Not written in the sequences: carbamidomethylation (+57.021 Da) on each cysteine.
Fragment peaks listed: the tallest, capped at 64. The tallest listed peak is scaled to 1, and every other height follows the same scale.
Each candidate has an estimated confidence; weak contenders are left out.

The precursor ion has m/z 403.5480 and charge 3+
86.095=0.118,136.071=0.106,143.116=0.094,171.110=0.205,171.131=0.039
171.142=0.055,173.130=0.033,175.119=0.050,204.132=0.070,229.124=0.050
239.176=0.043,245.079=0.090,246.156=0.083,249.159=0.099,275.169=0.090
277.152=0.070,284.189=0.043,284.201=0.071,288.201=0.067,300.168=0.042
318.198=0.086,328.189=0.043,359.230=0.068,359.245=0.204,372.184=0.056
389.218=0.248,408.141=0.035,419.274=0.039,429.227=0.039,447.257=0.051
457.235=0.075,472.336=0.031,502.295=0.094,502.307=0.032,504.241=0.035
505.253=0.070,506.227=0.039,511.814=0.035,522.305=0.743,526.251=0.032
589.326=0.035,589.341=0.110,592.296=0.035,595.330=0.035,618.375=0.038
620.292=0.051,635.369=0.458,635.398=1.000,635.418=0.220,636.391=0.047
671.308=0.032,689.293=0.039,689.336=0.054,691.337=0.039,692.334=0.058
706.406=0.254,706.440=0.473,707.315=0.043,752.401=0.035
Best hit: LVDEYSLNAGK, 90%
Modified residues: none; Formula: C53H85N13O19; Precursor mass error: +11.3 ppm; Backbone bonds with an ion: 7 of 10; Protein match: Hexokinase-1 (HK1, P19367); Protein positions: 728-738; Organism: Homo sapiens; Observed mass: 1207.622 Da; Stretches of unproven order: L1-D3, G10-K11
Explained peaks:
- y4, 389.218
- imm. L/I, 86.095
- y5, 502.295
- y3, 275.169
- b4, 457.235
- y2, 204.132
- y4-17, 372.184
- b5, 620.292
- b3, 328.189
- b6, 707.315
- y6, 589.326
- a5, 592.296
- y7, 752.401

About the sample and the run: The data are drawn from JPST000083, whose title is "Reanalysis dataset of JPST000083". The sample was prepared from Homo sapiens. iPSC protein digest analysed without prefractionation on a two-meter monolithic silica C18 capillary column coupled to a TripleTOF 5600; data searched with ProteinPilot, X!Tandem and Comet against UniProt/Swiss-Prot human. The sample: strain: 414C2 induced pluripotent stem cell line; material: cells. Proteins were cut into peptides with trypsin. Mass spectrometer: TripleTOF 5600.